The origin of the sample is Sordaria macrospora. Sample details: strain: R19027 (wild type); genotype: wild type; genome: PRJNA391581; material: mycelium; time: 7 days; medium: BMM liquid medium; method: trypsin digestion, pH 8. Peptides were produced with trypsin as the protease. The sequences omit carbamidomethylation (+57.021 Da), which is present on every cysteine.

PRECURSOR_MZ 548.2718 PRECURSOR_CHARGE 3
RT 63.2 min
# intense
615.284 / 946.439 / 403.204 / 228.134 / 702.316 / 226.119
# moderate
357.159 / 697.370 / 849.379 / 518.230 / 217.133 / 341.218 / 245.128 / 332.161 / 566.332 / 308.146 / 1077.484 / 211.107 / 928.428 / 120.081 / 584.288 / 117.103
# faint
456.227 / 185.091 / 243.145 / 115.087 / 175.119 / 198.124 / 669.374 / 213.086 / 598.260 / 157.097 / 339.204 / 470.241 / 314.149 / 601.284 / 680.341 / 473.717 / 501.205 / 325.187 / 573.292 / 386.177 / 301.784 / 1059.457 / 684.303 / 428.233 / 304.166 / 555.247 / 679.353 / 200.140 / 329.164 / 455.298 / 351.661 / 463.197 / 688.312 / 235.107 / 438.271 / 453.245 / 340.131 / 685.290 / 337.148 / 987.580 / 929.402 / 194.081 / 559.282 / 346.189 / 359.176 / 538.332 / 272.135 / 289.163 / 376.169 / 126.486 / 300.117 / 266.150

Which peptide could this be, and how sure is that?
{"VQIPQMPFSPDGGNR": 0.99}

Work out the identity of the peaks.
175.119 = y1; 289.163 = y2; 403.204 = y4; 518.230 = y5; 615.284 = y6; 308.146 = y6++; 702.316 = y7; 351.661 = y7++; 849.379 = y8; 946.439 = y9; 473.717 = y9++; 1077.484 = y10; 228.134 = b2; 341.218 = b3; 438.271 = b4; 566.332 = b5; 697.370 = b6; 272.135 = y2-NH3; 386.177 = y4-NH3; 501.205 = y5-NH3; 598.260 = y6-NH3; 684.303 = y7-H2O; 685.290 = y7-NH3; 928.428 = y9-H2O; 929.402 = y9-NH3; 1059.457 = y10-H2O; 211.107 = b2-NH3; 679.353 = b6-H2O; 680.341 = b6-NH3; 200.140 = a2; 538.332 = a5; 669.374 = a6; 157.097 = int. SP-CO; 185.091 = int. SP; 198.124 = int. PQ-CO; 213.086 = int. PD; 217.133 = int. PF-CO; 226.119 = int. PQ; 235.107 = int. FS; 245.128 = int. PF; 300.117 = int. SPD; 314.149 = int. PFS-H2O; 332.161 = int. PFS; 339.204 = int. QIP; 357.159 = int. PQM; 376.169 = int. MPF; 463.197 = int. MPFS; 470.241 = int. IPQM; 601.284 = int. PQMPF; 688.312 = int. PQMPFS; 120.081 = immonium F

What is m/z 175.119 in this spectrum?
The peak at m/z 175.119 is y1: the last residue (R), charge 1+.

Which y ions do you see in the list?
y1, y2, y4, y5, y6, y7, y8, y9 and y10.

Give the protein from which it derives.
Uncharacterized protein (SMACR_01474, A0A8S8ZUC3), residues 79 to 93.